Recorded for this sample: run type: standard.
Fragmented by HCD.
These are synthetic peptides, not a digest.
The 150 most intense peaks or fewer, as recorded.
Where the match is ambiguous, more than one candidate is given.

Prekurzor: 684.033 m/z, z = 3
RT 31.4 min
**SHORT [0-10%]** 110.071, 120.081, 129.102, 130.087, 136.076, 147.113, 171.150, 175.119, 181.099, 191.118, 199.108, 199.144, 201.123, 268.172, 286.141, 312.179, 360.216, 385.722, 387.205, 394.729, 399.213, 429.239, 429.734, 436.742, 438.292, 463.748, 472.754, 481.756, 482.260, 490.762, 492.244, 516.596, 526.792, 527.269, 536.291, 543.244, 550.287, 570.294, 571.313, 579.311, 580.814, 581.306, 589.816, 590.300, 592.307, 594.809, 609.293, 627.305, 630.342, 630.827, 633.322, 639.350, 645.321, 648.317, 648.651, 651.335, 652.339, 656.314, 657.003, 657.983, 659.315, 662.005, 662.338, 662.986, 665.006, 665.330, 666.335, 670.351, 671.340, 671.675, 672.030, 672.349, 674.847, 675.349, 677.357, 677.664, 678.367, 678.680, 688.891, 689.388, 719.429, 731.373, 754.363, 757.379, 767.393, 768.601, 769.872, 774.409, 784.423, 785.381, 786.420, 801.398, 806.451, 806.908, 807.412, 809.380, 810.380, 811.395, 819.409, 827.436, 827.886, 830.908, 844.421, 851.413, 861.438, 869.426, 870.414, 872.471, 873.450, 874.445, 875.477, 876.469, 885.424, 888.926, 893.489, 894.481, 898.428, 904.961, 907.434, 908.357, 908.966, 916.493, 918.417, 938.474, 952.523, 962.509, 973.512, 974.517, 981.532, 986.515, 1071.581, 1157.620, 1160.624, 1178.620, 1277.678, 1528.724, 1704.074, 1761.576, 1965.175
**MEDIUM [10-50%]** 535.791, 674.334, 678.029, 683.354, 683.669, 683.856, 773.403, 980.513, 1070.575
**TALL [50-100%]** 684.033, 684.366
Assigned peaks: 175.12 = y1 +R, 312.18 = y2 +H, 399.21 = y3 +S, 527.27 = y4 +Q, 674.33 = y5 +F, 773.40 = y6 +V, 387.21 = y6 2+, 872.47 = y7 +V, 436.74 = y7 2+, 973.51 = y8 +T, 1070.58 = y9 +P, 535.79 = y9 2+, 1157.62 = y10 +S, 579.31 = y10 2+, 666.34 = y12 2+ +SS, 806.91 = y15 2+ +PPS, 268.17 = b5 2+, 719.43 = b7 +PS, 360.22 = b7 2+, 806.45 = b8 +S, 893.49 = b9 +S, 980.51 = b10 +S, 490.76 = b10 2+, 1178.62 = b12 +PT, 589.82 = b12 2+, 1277.68 = b13 +V, 639.35 = b13 2+, 688.89 = b14 2+ +V, 938.47 = b18 2+, 656.31 = y5-H2O, 526.79 = y9-H2O 2+, 570.29 = y10-H2O 2+, 394.73 = b8-H2O 2+, 875.48 = b9-H2O, 876.47 = b9-NH3, 962.51 = b10-H2O, 481.76 = b10-H2O 2+, 1160.62 = b12-H2O, 580.81 = b12-H2O 2+, 581.31 = b12-NH3 2+, 630.34 = b13-H2O 2+, 630.83 = b13-NH3 2+, 861.44 = b17-NH3 2+, 952.52 = a10, 678.03 = precursor-H2O 3+, 684.03 = precursor 3+, 171.15 = int. VV-CO, 181.10 = int. PT-H2O, 199.11 = int. PT, 199.14 = int. VV, 201.12 = int. TV, 286.14 = int. SPT, 543.24 = int. PPSSSS, 110.07 = imm. H, 120.08 = imm. F, 482.26 = b10-H2O 2+ M+1, 536.29 = y9 2+ M+1, 678.37 = precursor-H2O 3+ M+1, 684.37 = precursor 3+ M+1, 689.39 = b14 2+ M+1, 774.41 = y6 M+1, 807.41 = y15 2+ M+1, 974.52 = y8 M+1, 1071.58 = y9 M+1
Candidate: RLPAPPSSSSPTVVFQSHR
Reliability: near certain
Chemical formula: C90H144N28O27 | Theoretical neutral mass: 2049.0756 Da | Intensity explained: 63% | Measured neutral mass: 2049.077 Da